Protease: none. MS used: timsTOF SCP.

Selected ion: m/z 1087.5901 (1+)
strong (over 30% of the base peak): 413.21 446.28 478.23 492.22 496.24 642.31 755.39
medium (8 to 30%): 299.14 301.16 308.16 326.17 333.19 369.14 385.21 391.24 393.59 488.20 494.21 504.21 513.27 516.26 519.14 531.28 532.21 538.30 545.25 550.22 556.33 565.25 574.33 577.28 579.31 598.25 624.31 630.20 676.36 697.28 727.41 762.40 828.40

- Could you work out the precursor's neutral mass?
  That works out to 1086.583 Da: (m/z − 1.00728) × 1.

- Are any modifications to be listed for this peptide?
  Yes, the peptide has cyclisation to pyroglutamate on the N-terminus.

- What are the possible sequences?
  1. (-17.03)-QTLSTQLWK (prob. 99%)

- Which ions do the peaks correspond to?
  326.17: b3 | 333.19: y2 | 385.21: a4 | 413.21: b4 | 446.28: y3 | 496.24: b5-H2O | 556.33: y4-H2O | 574.33: y4 | 624.31: b6-H2O | 642.31: b6 | 727.41: a7 | 755.39: b7

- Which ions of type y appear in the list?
  y2, y3 and y4.